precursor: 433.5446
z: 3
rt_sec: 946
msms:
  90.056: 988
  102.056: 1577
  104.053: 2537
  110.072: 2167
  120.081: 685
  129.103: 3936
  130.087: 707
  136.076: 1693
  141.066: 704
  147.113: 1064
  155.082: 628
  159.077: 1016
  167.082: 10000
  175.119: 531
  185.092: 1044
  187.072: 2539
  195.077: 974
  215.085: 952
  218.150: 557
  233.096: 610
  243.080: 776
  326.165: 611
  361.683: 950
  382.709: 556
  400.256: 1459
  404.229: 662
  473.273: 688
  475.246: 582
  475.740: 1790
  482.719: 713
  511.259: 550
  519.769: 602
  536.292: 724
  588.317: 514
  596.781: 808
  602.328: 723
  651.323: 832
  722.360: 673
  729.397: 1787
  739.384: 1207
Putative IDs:
* EMGEIHRELNA, 0.90
Calculated mass: 1297.6085 Da
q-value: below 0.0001
Measured neutral mass: 1297.612 Da
Residues the ladder does not order: E1-M2, G3-I5, R7-N10
Peak assignments:
m/z 90.056: y1
m/z 102.056: a1
m/z 104.053: imm M
m/z 110.072: imm H
m/z 187.072: y2-NH3
m/z 233.096: a2
m/z 243.080: b2-H2O
m/z 361.683: y6-NH3^2
m/z 482.719: b8-H2O^2
m/z 511.259: y9-NH3^2
m/z 519.769: y9^2
m/z 536.292: int EIHR
m/z 596.781: b10-NH3^2
m/z 602.328: y5
m/z 722.360: y6-NH3
m/z 739.384: y6

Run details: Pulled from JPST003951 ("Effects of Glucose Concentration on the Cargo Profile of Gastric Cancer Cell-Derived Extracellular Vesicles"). The sample derives from Mus musculus. Experimental condition: strain: GAN-KP gastric cancer cells; material: extracellular vesicles from conditioned medium. Enzyme used for proteolysis: trypsin. Analysis was carried out on Q Exactive.